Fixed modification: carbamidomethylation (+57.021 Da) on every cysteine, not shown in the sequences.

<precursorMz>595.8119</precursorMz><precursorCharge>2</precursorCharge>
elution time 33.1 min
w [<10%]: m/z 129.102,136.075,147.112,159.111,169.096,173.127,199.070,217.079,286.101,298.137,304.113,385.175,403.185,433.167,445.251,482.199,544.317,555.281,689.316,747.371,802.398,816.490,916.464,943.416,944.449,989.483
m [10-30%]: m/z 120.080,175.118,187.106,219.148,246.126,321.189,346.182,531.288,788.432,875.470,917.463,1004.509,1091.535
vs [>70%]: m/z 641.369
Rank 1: VSESFPVVGNR (prob. 99%)
PTMs: none
Chemical formula: C52H83N15O17
Monoisotopic mass: 1189.6091 Da
Matched intensity: 69%
Backbone bonds with an ion: 9 of 10
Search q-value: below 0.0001
Source protein: Eukaryotic translation initiation factor 2A (eif-2A, Q19052)
Organism: Caenorhabditis elegans
Observed mass: 1189.609 Da
Peak labels: 175.118: y1 | 346.182: y3 | 445.251: y4 | 544.317: y5 | 641.369: y6 | 321.189: y6++ | 788.432: y7 | 875.470: y8 | 1004.509: y9 | 1091.535: y10 | 187.106: b2 | 403.185: b4 | 169.096: b2-H2O | 298.137: b3-H2O | 385.175: b4-H2O | 159.111: a2 | 199.070: internal SE-H2O | 217.079: internal SE | 286.101: internal SES-H2O | 304.113: internal SES | 120.080: Imm-F

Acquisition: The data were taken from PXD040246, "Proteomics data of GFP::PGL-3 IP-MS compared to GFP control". Source organism: Caenorhabditis elegans. The sample: material: embryos; treatment: heat stress (26 °C); extract: GFP-Trap immunoprecipitation. Digestion protease: trypsin. Fragmentation by HCD; spectra measured on Orbitrap Exploris 480.